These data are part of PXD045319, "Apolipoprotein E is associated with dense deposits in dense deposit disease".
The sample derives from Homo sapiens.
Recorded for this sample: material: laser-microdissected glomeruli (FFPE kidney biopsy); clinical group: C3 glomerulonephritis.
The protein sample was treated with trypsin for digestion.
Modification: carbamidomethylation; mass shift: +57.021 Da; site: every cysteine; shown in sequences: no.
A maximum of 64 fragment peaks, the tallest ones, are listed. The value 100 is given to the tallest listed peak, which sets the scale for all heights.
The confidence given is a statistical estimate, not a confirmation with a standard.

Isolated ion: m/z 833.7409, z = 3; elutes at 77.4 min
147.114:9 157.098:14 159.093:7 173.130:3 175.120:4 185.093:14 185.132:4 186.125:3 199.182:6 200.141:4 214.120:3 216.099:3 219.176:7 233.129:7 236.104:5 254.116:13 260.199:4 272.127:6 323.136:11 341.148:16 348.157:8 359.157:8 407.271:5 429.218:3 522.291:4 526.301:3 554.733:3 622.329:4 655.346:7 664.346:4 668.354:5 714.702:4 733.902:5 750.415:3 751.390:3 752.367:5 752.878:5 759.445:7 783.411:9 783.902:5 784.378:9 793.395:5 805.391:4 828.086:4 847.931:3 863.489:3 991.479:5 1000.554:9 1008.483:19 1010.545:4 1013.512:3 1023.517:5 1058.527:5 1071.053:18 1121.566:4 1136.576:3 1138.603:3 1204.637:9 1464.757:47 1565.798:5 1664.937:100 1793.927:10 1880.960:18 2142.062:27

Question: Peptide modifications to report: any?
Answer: Nope.

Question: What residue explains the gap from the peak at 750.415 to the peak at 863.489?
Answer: The spacing of 113.074 matches leucine or isoleucine (L/I), whose residue mass is 113.084.

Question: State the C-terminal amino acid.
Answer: Lysine, K.

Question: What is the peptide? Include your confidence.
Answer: SPSSPYSVETPYGFHLDLDFLK
ID confidence: 0.99
Other contenders: none

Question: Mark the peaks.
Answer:
147.114: y1
260.199: y2
407.271: y3
522.291: y4
750.415: y6
863.489: y7
1000.554: y8
1204.637: y10
1464.757: y12
1565.798: y13
783.411: y13++
847.931: y14++
1793.927: y15
1880.960: y16
1071.053: y18++
185.093: b2
272.127: b3
359.157: b4
805.391: b8
1013.512: y17-H2O++
254.116: b3-H2O
341.148: b4-H2O
157.098: a2
828.086: p-NH3+++
348.157: internal SPY

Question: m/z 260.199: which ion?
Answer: The peak at m/z 260.199 belongs to y2, i.e. the last 2 residues (LK), charge 1+.

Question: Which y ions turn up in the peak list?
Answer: y1, y2, y3, y4, y6, y7, y8, y10, y12, y13, y14, y15, y16 and y18.

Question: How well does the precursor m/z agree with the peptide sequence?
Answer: Computed m/z 833.7408, giving +0.1 ppm error.